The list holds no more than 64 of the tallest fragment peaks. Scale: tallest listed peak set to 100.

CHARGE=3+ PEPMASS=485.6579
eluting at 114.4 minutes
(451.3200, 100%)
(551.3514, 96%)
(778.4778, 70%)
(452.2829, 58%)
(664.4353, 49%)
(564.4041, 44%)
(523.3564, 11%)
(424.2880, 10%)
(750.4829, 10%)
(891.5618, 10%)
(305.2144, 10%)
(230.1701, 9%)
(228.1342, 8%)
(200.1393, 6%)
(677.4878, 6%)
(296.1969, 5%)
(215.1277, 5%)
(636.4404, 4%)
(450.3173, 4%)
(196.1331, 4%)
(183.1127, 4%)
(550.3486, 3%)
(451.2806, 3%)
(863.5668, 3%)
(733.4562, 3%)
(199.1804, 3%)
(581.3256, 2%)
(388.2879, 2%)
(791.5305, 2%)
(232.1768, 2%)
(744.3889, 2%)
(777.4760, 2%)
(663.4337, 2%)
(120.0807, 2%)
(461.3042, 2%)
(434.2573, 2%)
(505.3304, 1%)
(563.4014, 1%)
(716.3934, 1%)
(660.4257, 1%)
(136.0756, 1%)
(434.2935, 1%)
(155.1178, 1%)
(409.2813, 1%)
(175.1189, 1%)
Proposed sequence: [+304.2071]-FVLNLIK[+304.2071] - 99%
Elemental formula: C58[13C]14H121N11[15N]4O15
Monoisotopic mass: 1453.9518 Da
Precursor mass error: +0.1 ppm
Bonds covered: 6 of 6
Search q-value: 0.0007
Organism: Mus musculus
Neutral mass: 1453.952 Da
Peak annotations:
451.3200 → y1
564.4041 → y2
677.4878 → y3
791.5305 → y4
452.2829 → b1
551.3514 → b2
664.4353 → b3
778.4778 → b4
891.5618 → b5
434.2935 → y1-NH3
424.2880 → a1
523.3564 → a2
636.4404 → a3
750.4829 → a4
863.5668 → a5
200.1393 → internal LN-CO
228.1342 → internal LN
120.0807 → imm(F)
305.2144 → intact tag

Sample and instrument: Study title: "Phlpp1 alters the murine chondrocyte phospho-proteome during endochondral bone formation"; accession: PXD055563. The origin of the sample is Mus musculus. Proteolysis: trypsin. Data acquired on Orbitrap Fusion Lumos.